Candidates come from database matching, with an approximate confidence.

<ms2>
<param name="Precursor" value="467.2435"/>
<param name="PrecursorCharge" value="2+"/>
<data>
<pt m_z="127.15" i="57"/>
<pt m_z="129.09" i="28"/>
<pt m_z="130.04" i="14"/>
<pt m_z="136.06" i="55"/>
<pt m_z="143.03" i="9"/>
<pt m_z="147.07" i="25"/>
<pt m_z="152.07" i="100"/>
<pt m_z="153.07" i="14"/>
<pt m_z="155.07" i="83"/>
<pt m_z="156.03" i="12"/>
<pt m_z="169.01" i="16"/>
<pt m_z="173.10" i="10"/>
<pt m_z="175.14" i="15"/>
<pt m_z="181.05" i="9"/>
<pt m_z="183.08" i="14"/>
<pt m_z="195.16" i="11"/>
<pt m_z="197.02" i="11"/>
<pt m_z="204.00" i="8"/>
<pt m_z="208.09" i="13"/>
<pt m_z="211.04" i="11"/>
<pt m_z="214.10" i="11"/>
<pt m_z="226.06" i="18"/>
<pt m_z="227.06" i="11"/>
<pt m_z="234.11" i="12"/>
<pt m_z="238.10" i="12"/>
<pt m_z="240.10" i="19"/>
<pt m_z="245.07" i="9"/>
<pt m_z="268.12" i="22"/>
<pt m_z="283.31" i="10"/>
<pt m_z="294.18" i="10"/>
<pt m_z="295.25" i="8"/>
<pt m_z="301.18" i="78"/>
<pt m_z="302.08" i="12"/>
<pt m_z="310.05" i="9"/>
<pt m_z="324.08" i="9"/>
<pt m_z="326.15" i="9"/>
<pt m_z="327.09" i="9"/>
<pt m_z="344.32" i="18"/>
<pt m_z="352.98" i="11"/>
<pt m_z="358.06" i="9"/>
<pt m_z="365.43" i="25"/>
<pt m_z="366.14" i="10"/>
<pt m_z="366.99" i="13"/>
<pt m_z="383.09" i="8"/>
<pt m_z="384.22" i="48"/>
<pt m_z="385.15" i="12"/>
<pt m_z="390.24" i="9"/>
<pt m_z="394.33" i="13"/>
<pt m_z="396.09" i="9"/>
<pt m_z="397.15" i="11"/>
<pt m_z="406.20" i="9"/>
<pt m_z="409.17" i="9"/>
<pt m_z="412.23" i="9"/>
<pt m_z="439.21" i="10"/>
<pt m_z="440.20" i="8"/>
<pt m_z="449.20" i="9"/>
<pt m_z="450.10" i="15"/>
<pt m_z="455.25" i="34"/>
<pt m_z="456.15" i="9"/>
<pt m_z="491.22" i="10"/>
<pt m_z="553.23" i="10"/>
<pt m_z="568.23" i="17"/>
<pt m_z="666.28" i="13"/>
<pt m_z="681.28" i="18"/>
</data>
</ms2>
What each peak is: 147.07 = y_1 | 301.18 = y_3 | 553.23 = y_5 | 666.28 = y_6 | 155.07 = b_2 | 268.12 = b_3 | 129.09 = y_1-H2O | 384.22 = y_4-H3PO4 | 455.25 = y_5-H3PO4 | 568.23 = y_6-H3PO4 | 127.15 = a_2 | 240.10 = a_3 | 385.15 = y_4-H3PO4 13C | 456.15 = y_5-H3PO4 13C
Putative peptide: GPILAT[+79.9663]PGK (prob. 0.99)
Mods: phosphorylation on T6 | Molecular formula: C39H69N10O14P | Calculated mass: 932.4732 Da | Explained intensity: 39%

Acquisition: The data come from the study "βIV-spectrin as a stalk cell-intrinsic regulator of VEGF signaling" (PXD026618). The biological source of the sample is Mus musculus. Experimental condition: material: endothelial cells; extract: phosphopeptide enrichment, TiO2. What were the spectra measured on? Orbitrap Fusion Lumos. Fragment tolerance: 0.5 m/z.